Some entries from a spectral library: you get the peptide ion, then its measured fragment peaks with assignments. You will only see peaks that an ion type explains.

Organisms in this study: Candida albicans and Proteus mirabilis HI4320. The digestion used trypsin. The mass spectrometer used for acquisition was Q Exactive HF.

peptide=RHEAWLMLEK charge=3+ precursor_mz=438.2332
129.10,344 = y1-H2O
130.09,262 = y1-NH3
147.11,296 = y1
159.09,1000 = W immonium
212.11,67 = b3^2
215.14,77 = int. LE-CO
217.14,381 = int. LM-CO
243.13,95 = int. LE
245.13,288 = int. LM
258.15,405 = y2-H2O
266.17,67 = a2
272.18,116 = int. WL-CO
276.16,227 = y2
277.14,114 = b2-NH3
294.17,407 = b2
300.17,85 = int. WL
374.17,49 = int. MLE
389.24,201 = y3
395.21,80 = a3
405.20,49 = b3-H2O
406.18,61 = b3-NH3
423.21,407 = b3
466.25,266 = a4
494.25,538 = b4
520.28,237 = y4
633.37,113 = y5
652.33,212 = a5
680.33,257 = b5
765.41,87 = a6
793.40,81 = b6
Assignment confidence: 0.99

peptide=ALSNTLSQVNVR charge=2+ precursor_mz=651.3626
157.13,699 = a2
175.12,362 = y1
185.13,304 = b2
202.08,164 = int. SN
214.12,72 = int. VN
216.10,155 = int. NT
228.13,56 = int. QV
254.15,62 = b3-H2O
274.19,103 = y2
285.12,186 = int. SNT-H2O
303.13,136 = int. SNT
371.20,126 = y3-NH3
388.23,103 = y3
441.25,56 = int. QVNV
487.30,173 = y4
615.36,175 = y5
702.39,1000 = y6
815.47,463 = y7
916.52,154 = y8
1030.56,123 = y9
Assignment confidence: 0.99

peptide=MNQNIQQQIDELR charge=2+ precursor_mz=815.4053
158.09,171 = y1-NH3
175.12,667 = y1
228.13,177 = int. NI
229.06,295 = b2-NH3
243.11,515 = int. NQ
246.09,456 = b2
288.20,806 = y2
374.15,388 = b3
417.24,907 = y3
471.16,286 = b4-NH3
532.27,436 = y4
645.35,290 = y5
755.40,201 = y6-H2O
756.38,172 = y6-NH3
773.41,546 = y6
883.45,178 = y7-H2O
884.45,258 = y7-NH3
901.47,466 = y7
1011.52,250 = y8-H2O
1012.50,492 = y8-NH3
1029.53,1000 = y8
1142.61,278 = y9
1256.65,395 = y10
Assignment confidence: 0.99

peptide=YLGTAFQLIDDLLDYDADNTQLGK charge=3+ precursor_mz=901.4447
120.08,333 = F immonium
129.10,357 = y1-H2O
130.09,184 = y1-NH3
136.08,1000 = Y immonium
147.11,294 = y1
201.12,304 = int. ID-CO
204.13,719 = y2
229.12,166 = int. ID
230.11,157 = int. TQ
249.16,206 = a2
276.13,193 = int. FQ
317.22,378 = y3
344.15,407 = int. IDD
428.25,200 = y4-NH3
445.28,148 = y4
457.23,258 = int. LIDD
546.32,171 = y5
635.32,197 = b6-H2O
660.37,156 = y6
758.37,147 = y7-NH3
775.39,188 = y7
781.39,153 = b7
829.40,177 = y8-NH3
846.43,279 = y8
961.45,393 = y9
1124.52,152 = y10
1239.55,172 = y11
Assignment confidence: 0.99

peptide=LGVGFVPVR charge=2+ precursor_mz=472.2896
120.08,281 = F immonium
143.12,132 = a2
171.11,136 = b2
175.12,309 = y1
304.17,98 = int. VGF
354.21,484 = y3-NH3
371.24,416 = y3
470.31,188 = y4
617.37,104 = y5
674.40,1000 = y6
830.49,362 = y8
Assignment confidence: 0.99